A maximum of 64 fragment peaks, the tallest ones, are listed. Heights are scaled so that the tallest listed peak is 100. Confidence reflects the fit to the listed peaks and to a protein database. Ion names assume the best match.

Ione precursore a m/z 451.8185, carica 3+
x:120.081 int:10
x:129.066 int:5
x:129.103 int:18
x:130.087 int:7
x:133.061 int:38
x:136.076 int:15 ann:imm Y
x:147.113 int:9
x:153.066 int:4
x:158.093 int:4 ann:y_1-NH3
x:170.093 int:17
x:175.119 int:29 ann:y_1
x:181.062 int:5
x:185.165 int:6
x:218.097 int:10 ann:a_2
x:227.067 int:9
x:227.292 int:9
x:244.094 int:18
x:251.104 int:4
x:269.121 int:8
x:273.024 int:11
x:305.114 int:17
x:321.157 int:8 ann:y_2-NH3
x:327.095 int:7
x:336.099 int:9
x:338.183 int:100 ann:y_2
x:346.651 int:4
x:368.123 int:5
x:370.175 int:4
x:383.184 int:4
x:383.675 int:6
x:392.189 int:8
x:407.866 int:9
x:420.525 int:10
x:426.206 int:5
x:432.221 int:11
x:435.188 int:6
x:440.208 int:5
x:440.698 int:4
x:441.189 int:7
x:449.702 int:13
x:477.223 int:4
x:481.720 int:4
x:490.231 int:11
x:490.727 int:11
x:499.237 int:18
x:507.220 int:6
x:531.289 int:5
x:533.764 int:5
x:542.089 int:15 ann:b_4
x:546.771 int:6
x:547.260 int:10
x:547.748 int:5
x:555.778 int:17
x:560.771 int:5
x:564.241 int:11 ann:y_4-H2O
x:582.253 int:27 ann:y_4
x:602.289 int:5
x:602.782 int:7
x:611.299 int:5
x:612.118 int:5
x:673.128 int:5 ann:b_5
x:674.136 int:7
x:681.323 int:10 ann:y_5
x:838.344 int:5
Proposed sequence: NMQDMVEDYR with an iron(III) ion in place of three protons (+52.911 Da) (unlocalised)
Confidence: 0.90
Measured neutral mass: 1352.434 Da

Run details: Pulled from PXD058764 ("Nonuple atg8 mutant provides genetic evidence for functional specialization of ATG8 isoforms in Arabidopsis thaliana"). Biological source: Arabidopsis thaliana. Sample conditions: strain: Col-0; material: seedlings, 7-day-old; extract: streptavidin pull-down of biotinylated proteins, on-bead trypsin digest. Digestion of the proteins employed trypsin. Instrument: Orbitrap Exploris 480, HCD.